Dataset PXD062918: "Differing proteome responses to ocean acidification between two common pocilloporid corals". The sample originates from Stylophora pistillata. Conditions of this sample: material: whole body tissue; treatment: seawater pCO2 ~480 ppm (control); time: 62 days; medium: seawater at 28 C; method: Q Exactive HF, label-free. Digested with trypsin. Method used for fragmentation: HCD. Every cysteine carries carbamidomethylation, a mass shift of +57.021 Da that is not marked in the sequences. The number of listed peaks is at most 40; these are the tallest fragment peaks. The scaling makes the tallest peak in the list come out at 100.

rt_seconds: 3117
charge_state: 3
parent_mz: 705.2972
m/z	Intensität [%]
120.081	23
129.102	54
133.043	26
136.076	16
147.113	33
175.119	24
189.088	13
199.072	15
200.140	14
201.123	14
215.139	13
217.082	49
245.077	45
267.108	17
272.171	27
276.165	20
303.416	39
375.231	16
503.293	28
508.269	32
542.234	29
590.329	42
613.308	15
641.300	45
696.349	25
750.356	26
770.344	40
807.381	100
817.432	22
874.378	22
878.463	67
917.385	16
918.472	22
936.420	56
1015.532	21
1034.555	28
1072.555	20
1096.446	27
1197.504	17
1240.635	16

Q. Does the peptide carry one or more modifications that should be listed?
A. Yes. Modification list: oxidation on M7.

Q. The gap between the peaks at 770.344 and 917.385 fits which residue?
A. The peaks are 147.041 apart, matching methionine (M) with oxidation with residue mass 147.035.

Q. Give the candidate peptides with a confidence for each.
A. HEFQVEM[+15.9949]TCEGCSGAVTR
P(correct): 99%
Close rivals: none found

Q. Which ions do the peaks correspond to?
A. Imm-F (120.081); Imm-C(cam) (133.043); y1 (175.119); internal VT (201.123); b2 (267.108); y2 (276.165); y3 (375.231); y5 (503.293); b4 (542.234); y6 (590.329); a5 (613.308); b5 (641.300); y7 (750.356); b6 (770.344); y8 (807.381); b7 (917.385); y9 (936.420); y10 (1096.446); y11 (1197.504)

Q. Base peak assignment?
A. The ion y8 accounts for m/z 807.381: the last 8 residues (GCSGAVTR), charge 1+.